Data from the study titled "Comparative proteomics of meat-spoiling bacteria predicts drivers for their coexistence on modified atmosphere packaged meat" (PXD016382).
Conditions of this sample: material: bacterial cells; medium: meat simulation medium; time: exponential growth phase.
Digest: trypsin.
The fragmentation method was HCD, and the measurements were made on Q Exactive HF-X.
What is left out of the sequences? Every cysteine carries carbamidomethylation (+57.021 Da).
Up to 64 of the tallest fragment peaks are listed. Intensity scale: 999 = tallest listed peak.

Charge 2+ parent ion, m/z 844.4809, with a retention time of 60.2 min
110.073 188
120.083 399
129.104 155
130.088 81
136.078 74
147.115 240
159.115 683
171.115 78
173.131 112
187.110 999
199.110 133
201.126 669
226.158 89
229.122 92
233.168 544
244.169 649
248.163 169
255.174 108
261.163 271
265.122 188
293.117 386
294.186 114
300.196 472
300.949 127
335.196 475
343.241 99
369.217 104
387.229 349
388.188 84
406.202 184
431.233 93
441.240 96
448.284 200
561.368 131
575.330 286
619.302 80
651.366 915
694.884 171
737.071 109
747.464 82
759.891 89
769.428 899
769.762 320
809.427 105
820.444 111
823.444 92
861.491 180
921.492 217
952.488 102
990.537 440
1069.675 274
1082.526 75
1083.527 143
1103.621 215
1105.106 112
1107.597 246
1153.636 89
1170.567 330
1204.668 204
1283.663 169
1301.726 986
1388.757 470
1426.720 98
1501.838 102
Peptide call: SVISPTIENWLISTK (0.99)
Elemental formula: C77H126N18O24; Calculated monoisotopic mass: 1686.9192 Da; Precursor error: +16.6 ppm; Intensity explained: 53%; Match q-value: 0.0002; Protein match: DEAD-box ATP-dependent RNA helicase CshB (cshB, A0AAW9K4T5); Position in protein: 213-227; Species: Carnobacterium maltaromaticum; Measured neutral mass: 1686.947 Da
Explained peaks:
m/z 129.104: y1-H2O
m/z 130.088: y1-NH3
m/z 147.115: y1
m/z 159.115: a2
m/z 171.115: internal-PT-CO
m/z 173.131: internal-IS-CO
m/z 187.110: b2
m/z 199.110: internal-PT
m/z 201.126: internal-IS
m/z 248.163: y2
m/z 300.196: b3
m/z 335.196: y3
m/z 369.217: b4-H2O
m/z 387.229: b4
m/z 441.240: internal-PTIE
m/z 448.284: y4
m/z 561.368: y5
m/z 651.366: y11++
m/z 694.884: y12++
m/z 861.491: y7
m/z 990.537: y8
m/z 1103.621: y9
m/z 1204.668: y10
m/z 1301.726: y11
m/z 1388.757: y12
m/z 1501.838: y13
Probably mixed in: EYLLSMETFPMVTK (2+), giving b2 293.117, b3 406.202, y5 575.330, y7 823.444, y8 952.488, y10 1170.567